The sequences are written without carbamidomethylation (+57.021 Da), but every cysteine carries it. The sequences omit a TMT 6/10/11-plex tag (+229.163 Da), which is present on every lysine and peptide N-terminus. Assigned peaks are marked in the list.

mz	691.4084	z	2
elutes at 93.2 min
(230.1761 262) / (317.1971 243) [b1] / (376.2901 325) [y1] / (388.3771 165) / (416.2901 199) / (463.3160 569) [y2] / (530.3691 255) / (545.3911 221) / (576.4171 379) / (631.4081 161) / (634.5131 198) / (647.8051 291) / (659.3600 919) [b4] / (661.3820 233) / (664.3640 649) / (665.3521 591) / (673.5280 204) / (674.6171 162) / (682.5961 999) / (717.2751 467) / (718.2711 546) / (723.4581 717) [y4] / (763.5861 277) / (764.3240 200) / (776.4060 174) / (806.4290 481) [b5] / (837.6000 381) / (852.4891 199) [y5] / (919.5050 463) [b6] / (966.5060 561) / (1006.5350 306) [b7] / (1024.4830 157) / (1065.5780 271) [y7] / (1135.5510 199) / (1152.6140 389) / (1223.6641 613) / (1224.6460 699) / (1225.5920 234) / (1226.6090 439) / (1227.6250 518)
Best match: SVNEFLSK
Confidence: 0.99
Modifications: only the fixed ones
Molecular formula: C57[13C]8H106N12[15N]2O18
Calculated monoisotopic mass: 1380.8019 Da
Precursor mass error: +0.3 ppm
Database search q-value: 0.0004
Protein: DnaJ homolog subfamily C member 14 (DNAJC14, Q6Y2X3)
Residues: 516-523
Protein's organism: Homo sapiens
Precursor neutral mass: 1380.802 Da
Stretches of unproven order: V2-N3

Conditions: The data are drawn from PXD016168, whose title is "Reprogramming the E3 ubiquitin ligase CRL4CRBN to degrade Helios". This one is from Homo sapiens. Sample conditions: run type: fraction series; strain: Jurkat; material: cells; health: T-cell acute lymphoblastic leukemia cell line; time: 4 hours; tmt channels: vehicle (DMSO) x3, ALV1 1 µM, ALV2 1 µM; fraction: 2. Proteolysis was carried out with trypsin. Mass spectrometer: Orbitrap Fusion Lumos. Fragmentation method: CID.